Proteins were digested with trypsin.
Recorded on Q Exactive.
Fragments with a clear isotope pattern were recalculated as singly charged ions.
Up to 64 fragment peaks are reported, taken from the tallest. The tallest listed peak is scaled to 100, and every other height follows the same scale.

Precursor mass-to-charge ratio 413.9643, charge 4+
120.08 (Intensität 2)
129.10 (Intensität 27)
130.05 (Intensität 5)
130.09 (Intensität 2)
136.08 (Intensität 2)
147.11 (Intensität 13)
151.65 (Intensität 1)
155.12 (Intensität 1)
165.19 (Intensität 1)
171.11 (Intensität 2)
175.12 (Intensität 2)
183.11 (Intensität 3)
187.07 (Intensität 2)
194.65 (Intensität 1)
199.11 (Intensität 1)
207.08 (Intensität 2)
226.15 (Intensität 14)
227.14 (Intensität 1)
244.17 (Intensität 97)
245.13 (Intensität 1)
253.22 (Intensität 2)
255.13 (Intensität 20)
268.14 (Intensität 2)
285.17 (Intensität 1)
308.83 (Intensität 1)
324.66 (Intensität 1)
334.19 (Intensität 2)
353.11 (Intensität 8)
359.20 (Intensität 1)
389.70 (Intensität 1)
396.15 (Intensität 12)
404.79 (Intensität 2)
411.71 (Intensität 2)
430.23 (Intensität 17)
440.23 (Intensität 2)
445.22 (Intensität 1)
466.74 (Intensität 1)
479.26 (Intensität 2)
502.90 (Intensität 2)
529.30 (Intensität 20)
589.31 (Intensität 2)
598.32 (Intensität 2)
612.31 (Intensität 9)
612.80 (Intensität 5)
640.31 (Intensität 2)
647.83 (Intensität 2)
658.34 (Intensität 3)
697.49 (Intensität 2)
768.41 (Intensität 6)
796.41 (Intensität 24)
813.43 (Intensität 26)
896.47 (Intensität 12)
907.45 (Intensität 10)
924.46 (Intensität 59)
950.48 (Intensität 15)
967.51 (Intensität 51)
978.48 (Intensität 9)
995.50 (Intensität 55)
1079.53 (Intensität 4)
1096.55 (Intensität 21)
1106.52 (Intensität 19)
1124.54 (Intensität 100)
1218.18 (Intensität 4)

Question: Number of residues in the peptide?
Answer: Number of residues: 14.

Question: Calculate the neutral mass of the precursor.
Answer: 1651.828 Da, found by subtracting 1.00728 from the m/z and multiplying the difference by 4.

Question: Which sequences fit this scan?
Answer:
  QRPREEQAEVADPK, probability 0.99

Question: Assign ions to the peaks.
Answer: y1-H2O at 129.10; y1-NH3 at 130.09; y1 at 147.11; internal VA at 171.11; internal AD at 187.07; y2-H2O at 226.15; y2-NH3 at 227.14; y2 at 244.17; b2-NH3 at 268.14; b2 at 285.17; b7+++ at 308.83; b5++ at 334.19; y3 at 359.20; b6-H2O++ at 389.70; y4 at 430.23; y5 at 529.30; b10++ at 612.31; b11++ at 647.83; y6 at 658.34; a6 at 768.41; b6 at 796.41; a7 at 896.47; b7-NH3 at 907.45; b7 at 924.46; a8 at 967.51; b8-NH3 at 978.48; b8 at 995.50; a9 at 1096.55; b9-H2O at 1106.52; b9 at 1124.54

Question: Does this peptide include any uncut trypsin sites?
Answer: Missed cleavages: 1; C-terminal to R4.

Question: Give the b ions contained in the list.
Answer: b2, b5, b6, b7, b8, b9, b10 and b11.